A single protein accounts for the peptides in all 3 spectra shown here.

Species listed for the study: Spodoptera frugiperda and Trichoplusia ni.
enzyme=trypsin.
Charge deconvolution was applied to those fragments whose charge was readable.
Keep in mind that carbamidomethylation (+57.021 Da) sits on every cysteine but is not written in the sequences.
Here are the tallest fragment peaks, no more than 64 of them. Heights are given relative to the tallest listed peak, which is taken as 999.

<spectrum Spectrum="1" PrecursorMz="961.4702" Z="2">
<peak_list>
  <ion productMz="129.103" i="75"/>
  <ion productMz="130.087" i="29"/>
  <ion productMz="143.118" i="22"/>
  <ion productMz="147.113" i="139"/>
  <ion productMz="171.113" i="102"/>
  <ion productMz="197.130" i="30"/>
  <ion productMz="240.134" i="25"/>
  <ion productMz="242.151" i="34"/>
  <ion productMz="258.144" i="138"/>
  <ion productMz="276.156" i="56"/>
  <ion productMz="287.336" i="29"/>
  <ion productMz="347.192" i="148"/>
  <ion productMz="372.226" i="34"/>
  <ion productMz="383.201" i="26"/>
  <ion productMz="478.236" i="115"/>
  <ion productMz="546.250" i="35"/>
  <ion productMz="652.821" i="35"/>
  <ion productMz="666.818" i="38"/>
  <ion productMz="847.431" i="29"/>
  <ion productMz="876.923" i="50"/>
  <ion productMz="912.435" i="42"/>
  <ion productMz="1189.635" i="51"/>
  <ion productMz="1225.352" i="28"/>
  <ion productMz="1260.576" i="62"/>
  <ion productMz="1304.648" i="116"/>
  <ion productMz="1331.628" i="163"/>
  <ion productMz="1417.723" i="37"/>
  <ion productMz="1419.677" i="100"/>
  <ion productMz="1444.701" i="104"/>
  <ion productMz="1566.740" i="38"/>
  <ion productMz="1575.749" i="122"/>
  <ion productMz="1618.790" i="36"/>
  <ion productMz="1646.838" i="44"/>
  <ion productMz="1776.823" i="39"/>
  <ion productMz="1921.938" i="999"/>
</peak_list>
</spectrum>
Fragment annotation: 1921.938 (parent) | 1331.628 (b12) | 347.192 (y3) | 147.113 (y1) | 258.144 (y2-H2O) | 1575.749 (b14) | 1304.648 (y11) | 478.236 (y4) | 1444.701 (b13) | 171.113 (b2) | 1419.677 (y12) | 129.103 (y1-H2O) | 1260.576 (b11) | 276.156 (y2) | 1189.635 (y10) | 1566.740 (y13) | 652.821 (y11^2) | 242.151 (b3) | 130.087 (y1-NH3) | 143.118 (a2)
Candidate sequences:
1) VAANFDDIEREAIMAEK (99%)

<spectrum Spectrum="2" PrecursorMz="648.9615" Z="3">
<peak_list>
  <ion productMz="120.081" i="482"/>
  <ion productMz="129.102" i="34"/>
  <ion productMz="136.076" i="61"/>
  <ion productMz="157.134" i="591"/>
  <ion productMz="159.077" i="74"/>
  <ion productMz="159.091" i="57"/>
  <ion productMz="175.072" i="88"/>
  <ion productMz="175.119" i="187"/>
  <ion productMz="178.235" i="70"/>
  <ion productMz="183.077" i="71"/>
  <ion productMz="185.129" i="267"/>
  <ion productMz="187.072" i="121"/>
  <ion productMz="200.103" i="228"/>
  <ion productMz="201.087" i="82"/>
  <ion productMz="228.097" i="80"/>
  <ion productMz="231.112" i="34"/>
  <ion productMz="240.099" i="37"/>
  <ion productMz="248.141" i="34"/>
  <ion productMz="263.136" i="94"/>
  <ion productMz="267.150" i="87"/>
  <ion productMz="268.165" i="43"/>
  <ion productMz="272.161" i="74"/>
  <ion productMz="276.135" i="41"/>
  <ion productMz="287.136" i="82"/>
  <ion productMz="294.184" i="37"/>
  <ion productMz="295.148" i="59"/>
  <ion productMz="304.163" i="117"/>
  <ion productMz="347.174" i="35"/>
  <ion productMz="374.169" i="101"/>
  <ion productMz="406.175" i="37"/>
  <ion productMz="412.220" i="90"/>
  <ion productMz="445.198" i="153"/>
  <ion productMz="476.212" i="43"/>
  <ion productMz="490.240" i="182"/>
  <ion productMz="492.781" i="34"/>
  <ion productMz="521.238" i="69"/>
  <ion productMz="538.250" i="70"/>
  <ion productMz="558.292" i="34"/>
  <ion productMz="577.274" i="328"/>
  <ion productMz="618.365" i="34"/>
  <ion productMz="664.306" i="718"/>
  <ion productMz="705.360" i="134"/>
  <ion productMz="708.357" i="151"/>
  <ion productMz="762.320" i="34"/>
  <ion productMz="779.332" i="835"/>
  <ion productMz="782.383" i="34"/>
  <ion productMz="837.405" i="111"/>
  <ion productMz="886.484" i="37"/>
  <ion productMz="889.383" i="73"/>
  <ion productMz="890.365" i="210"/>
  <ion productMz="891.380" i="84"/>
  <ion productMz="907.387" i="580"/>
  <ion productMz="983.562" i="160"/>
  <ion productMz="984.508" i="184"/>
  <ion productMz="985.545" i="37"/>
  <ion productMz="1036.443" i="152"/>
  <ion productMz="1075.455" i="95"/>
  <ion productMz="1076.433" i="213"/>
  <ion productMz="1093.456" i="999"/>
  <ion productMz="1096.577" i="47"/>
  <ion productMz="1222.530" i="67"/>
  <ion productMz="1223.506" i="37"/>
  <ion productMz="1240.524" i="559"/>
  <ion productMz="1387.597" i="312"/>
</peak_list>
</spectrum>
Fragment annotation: 1093.456 (y9) | 779.332 (y6) | 664.306 (y5) | 157.134 (a2) | 907.387 (y7) | 1240.524 (y10) | 120.081 (Imm-F) | 577.274 (y4) | 1387.597 (y11) | 185.129 (b2) | 200.103 (int AQ) | 1076.433 (y9-NH3) | 890.365 (y7-NH3) | 175.119 (y1) | 490.240 (y3) | 445.198 (y7-H2O^2) | 1036.443 (y8) | 705.360 (b7) | 187.072 (int GE) | 304.163 (y2) | 374.169 (int SSAQ) | 1075.455 (y9-H2O) | 412.220 (b5-H2O) | 175.072 (int SS) | 287.136 (y2-NH3) | 159.077 (int SA) | 272.161 (b3) | 889.383 (y7-H2O) | 159.091 (Imm-W) | 276.135 (int QF) | 1223.506 (y10-NH3) | 347.174 (int AQF) | 558.292 (b6) | 248.141 (int QF-CO)
Candidate sequences:
1) AISSAQFFGEQDSSWER (99%)

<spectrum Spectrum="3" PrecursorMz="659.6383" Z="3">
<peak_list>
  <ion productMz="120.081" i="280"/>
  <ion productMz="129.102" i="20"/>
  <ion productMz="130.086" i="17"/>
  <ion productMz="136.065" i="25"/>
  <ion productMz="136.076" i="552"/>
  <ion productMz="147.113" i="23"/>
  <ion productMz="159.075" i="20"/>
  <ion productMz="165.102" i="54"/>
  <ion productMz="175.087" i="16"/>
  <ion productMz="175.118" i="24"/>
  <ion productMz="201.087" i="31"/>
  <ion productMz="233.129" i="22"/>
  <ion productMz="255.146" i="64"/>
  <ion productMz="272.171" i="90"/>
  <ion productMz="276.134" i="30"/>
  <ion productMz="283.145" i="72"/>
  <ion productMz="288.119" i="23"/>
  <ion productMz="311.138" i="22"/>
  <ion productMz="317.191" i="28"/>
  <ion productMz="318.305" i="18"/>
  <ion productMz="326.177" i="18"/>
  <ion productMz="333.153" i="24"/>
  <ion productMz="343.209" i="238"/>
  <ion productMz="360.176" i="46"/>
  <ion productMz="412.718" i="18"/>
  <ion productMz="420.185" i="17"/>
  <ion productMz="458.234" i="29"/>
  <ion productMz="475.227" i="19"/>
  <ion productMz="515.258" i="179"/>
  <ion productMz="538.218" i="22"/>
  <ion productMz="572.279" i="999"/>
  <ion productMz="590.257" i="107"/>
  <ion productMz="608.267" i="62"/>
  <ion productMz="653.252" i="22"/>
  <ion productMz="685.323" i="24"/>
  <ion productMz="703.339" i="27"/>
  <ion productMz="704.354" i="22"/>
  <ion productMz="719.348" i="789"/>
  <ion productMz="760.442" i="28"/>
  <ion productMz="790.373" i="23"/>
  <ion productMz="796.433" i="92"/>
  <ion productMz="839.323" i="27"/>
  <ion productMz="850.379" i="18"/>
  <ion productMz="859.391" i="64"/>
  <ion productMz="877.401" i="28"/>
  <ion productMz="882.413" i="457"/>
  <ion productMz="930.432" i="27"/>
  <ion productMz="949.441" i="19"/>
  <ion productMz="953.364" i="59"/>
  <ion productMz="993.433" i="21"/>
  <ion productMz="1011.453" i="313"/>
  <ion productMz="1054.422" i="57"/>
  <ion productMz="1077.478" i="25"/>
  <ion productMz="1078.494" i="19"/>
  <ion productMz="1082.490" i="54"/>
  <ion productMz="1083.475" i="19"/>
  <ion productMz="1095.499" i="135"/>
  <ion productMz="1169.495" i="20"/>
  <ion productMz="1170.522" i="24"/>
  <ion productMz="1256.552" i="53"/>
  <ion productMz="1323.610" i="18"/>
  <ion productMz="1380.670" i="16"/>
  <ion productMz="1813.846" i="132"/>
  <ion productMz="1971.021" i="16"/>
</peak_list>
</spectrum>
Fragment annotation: 572.279 (y6) | 719.348 (y7) | 136.076 (Imm-Y) | 882.413 (y8) | 1011.453 (y9) | 120.081 (Imm-F) | 343.209 (y3) | 515.258 (y5) | 1095.499 (b11) | 590.257 (b6-H2O) | 272.171 (y2) | 283.145 (int YF-CO) | 255.146 (y2-NH3) | 608.267 (b6) | 1082.490 (y10) | 1256.552 (y12) | 360.176 (y7^2) | 201.087 (int AE) | 276.134 (b2) | 458.234 (y4) | 877.401 (b9-H2O) | 703.339 (b7-H2O) | 1077.478 (b11-H2O) | 333.153 (b3) | 175.118 (y1) | 685.323 (y13^2) | 288.119 (int SAE) | 790.373 (b8-H2O) | 311.138 (int YF) | 993.433 (y9-H2O) | 159.075 (int SA) | 326.177 (y3-NH3) | 420.185 (b4)
Candidate sequences:
1) FQGSTSISSAEYFGGDAPR (99%)

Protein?
ADP-ribosylation factor GTPase-activating protein 3 (LOC113500324, A0A7E5W8B3, Trichoplusia ni).

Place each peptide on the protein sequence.
VAANFDDIEREAIMAEK (215-231), AISSAQFFGEQDSSWER (402-418), FQGSTSISSAEYFGGDAPR (425-443).

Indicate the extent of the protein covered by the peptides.
Coverage by residue: 53 of 492 (11%).